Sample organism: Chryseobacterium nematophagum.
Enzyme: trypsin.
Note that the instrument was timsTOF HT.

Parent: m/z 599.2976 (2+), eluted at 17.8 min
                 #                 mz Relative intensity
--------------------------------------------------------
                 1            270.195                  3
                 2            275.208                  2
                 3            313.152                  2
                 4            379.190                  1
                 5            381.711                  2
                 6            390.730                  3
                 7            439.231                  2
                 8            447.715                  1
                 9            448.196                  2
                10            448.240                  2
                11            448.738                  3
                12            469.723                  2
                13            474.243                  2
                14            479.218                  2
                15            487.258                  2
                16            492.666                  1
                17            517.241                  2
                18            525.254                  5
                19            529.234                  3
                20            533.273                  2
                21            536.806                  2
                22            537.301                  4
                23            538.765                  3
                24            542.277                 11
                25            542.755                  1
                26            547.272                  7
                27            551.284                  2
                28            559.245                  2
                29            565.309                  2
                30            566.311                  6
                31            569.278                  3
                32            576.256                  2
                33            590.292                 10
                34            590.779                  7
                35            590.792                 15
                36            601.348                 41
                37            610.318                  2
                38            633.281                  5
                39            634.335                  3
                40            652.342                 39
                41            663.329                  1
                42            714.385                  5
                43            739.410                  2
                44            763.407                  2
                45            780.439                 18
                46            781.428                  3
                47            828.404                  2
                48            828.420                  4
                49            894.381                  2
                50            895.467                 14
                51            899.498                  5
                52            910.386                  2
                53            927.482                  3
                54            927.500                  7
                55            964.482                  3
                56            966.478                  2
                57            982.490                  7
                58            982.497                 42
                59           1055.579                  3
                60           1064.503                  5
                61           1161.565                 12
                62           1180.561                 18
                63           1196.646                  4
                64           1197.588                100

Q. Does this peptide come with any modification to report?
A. No reportable modification.

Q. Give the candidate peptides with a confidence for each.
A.
* NTSDKSYNIR	confident

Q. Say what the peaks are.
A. 270.195 [y2-H2O+], 381.711 [y6-H2O++], 439.231 [y7-H2O++], 448.240 [y7++], 529.234 [b5-NH3+], 533.273 [y9-H2O++], 542.277 [y9++], 565.309 [y4+], 590.292 [parent-H2O++], 590.779 [parent-NH3++], 633.281 [b6+], 634.335 [y5-H2O+], 652.342 [y5+], 763.407 [y6-NH3+], 780.439 [y6+], 895.467 [y7+], 910.386 [b8+], 964.482 [y8-H2O+], 982.497 [y8+], 1197.588 [parent+]

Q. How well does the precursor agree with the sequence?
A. Referenced to the computed m/z of 599.2966, the error is +1.7 ppm.

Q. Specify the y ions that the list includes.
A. y4, y5, y6, y7, y8 and y9.

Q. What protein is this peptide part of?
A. Uncharacterized protein (D1631_08260, A0A3M7TG85), residues 66 to 75; the same sequence is also encoded elsewhere (other genes: 1).